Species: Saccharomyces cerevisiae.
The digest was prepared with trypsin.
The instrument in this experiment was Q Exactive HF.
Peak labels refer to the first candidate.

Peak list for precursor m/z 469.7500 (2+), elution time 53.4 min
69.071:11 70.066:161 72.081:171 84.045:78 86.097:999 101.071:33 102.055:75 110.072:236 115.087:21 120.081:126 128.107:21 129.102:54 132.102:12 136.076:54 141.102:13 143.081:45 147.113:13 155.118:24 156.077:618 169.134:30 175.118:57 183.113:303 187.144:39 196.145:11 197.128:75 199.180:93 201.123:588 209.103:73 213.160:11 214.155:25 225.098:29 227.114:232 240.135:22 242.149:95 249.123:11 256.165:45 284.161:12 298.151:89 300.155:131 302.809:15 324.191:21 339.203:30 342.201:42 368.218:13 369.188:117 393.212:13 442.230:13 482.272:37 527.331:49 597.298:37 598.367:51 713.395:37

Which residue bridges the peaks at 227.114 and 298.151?
Measured gap 71.037 versus residue mass 71.037: a match to alanine (A).

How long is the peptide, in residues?
9 residues in total.

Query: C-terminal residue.
Histidine, H.

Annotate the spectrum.
- 72.081: V immonium
- 84.045: E-H2O immonium
- 86.097: L/I immonium
- 102.055: a1
- 110.072: H immonium
- 115.087: AA-CO internal
- 143.081: AA internal
- 156.077: y1
- 201.123: a2
- 209.103: y2-H2O
- 213.160: VL internal
- 227.114: y2
- 256.165: IAA internal
- 298.151: y3
- 300.155: DIA internal
- 324.191: b3-H2O
- 342.201: b3
- 369.188: y4
- 482.272: y5
- 597.298: y6

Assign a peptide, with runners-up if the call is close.
EVLDIAAAH
Probability: 0.99